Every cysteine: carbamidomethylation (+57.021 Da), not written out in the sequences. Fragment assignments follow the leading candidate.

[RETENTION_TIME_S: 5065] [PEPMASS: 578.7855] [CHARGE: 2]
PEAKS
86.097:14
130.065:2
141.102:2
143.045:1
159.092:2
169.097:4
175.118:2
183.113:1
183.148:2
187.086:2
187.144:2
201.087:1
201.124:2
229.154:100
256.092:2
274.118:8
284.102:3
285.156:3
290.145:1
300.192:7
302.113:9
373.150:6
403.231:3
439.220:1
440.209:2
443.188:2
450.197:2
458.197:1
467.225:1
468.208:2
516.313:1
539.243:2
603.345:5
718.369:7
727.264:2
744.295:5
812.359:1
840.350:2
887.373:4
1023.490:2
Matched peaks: 86.10 (immonium L/I); 141.10 (int AP-CO); 159.09 (immonium W); 169.10 (int AP); 201.09 (int AE); 229.15 (y2); 274.12 (a2); 284.10 (b2-H2O); 285.16 (int NGL); 300.19 (y3); 302.11 (b2); 373.15 (b3); 727.26 (b7-NH3); 744.30 (b7); 840.35 (b8-NH3)
Call: DWAAENGLAPL (almost certain)
Precursor error: +0.4 ppm
Cleavages seen: 5 of 10
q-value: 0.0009
Measured neutral mass: 1155.556 Da
Cleavage: one end was not made by the enzyme
Order taken from the database: D1-W2, A4-G7, P10-L11

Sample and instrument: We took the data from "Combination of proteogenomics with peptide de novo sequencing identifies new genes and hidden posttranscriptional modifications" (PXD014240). The sample material stems from Sordaria macrospora. Recorded for this sample: strain: R19027 (wild type); genotype: wild type; genome: PRJNA391581; material: mycelium; time: 7 days; medium: BMM liquid medium; method: trypsin digestion, pH 8. Proteins were digested with trypsin.